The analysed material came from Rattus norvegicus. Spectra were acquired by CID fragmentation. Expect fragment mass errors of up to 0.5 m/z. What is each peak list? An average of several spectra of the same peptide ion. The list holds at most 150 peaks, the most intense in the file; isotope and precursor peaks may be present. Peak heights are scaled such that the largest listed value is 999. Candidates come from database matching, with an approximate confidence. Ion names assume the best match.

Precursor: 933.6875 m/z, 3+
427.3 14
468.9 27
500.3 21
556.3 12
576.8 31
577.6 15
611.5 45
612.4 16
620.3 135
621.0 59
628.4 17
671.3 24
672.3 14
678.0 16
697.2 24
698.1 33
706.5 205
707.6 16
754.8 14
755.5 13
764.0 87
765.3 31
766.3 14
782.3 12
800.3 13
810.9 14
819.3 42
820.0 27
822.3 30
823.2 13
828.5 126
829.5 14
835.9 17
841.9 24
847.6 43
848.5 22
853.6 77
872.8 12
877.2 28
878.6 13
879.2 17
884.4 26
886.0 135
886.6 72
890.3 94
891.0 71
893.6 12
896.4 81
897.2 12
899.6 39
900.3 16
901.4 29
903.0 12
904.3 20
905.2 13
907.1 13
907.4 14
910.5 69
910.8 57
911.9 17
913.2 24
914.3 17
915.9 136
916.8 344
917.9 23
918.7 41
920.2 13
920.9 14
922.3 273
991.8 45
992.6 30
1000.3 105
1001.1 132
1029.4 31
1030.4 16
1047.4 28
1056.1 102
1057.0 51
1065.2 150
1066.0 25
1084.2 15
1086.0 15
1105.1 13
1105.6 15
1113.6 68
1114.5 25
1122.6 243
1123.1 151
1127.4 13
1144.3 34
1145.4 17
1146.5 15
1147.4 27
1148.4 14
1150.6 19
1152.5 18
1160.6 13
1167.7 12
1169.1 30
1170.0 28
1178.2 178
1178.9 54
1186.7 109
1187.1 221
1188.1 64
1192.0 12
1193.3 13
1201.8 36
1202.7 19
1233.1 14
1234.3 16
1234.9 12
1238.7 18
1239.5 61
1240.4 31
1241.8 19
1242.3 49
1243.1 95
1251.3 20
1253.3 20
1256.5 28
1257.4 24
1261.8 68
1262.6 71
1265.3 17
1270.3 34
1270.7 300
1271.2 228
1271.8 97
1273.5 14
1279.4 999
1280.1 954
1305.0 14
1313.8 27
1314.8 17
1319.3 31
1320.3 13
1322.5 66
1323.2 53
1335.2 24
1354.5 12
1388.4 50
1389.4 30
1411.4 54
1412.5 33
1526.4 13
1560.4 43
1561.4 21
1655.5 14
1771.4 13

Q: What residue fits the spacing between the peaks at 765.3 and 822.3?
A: Subtraction gives 57.0, which matches the residue mass of glycine (G) (57.0).

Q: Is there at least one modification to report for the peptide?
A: No modifications to list.

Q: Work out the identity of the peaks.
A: 500.3 y4, 620.3 y11 2+, 671.3 b6, 706.5 y13 2+, 764.0 y14 2+, 765.3 y6, 766.3 y6 13C, 822.3 y7, 823.2 y7 13C, 828.5 y15 2+, 886.0 y16 2+, 896.4 b8-H2O or y24 3+, 1000.3 y18 2+, 1029.4 b9, 1030.4 b9 13C, 1047.4 y9-H2O, 1056.1 y19-H2O 2+, 1065.2 y19 2+ or y9, 1122.6 y20 2+, 1144.3 b10, 1145.4 b10 13C, 1178.2 y21-H2O 2+, 1187.1 y21 2+, 1239.5 y11, 1240.4 y11 13C, 1270.7 y23-H2O 2+, 1279.4 y23 2+, 1322.5 b24 2+, 1388.4 b12, 1389.4 b12 13C, 1411.4 y13, 1412.5 y13 13C

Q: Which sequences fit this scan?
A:
1. LQGQEDENDDEDGDSSENGHQTQDH (prob. 99%)

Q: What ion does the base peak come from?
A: m/z 1279.4 is labelled y23 2+, which refers to the last 23 residues (GQEDENDDEDGDSSENGHQTQDH), charge 2+.